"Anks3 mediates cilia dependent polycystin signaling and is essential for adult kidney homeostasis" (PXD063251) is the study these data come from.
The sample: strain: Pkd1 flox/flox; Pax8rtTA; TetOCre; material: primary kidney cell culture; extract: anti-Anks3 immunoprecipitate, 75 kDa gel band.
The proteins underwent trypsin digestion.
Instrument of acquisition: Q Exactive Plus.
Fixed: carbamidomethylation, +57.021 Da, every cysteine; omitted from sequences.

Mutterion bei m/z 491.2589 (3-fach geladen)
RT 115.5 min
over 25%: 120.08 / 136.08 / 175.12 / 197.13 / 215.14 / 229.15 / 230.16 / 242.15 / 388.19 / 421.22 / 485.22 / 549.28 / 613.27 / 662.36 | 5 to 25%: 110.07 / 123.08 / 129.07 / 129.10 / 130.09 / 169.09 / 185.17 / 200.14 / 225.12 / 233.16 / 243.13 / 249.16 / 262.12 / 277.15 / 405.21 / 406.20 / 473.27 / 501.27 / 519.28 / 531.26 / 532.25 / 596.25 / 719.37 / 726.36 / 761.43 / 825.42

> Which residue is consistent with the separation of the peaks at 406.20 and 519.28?
The spacing comes out at 113.08. That corresponds to leucine or isoleucine (L/I), residue mass 113.08.

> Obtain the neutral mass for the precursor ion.
Evaluating 3 × (m/z − 1.00728) gives 1470.755 Da.

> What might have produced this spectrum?
ELYLQVIQYM[Oxidation]R - 0.99

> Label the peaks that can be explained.
ion	m/z
Imm-Y	136.08
y1	175.12
a2	215.14
b2-H2O	225.12
b2	243.13
b3-H2O	388.19
internal-YLQ	405.21
b3	406.20
y3-CH4SO	421.22
y3	485.22
b4-H2O	501.27
b4	519.28
y4-CH4SO	549.28
y4-NH3	596.25
y4	613.27
y5-CH4SO	662.36
y5	726.36
y6	825.42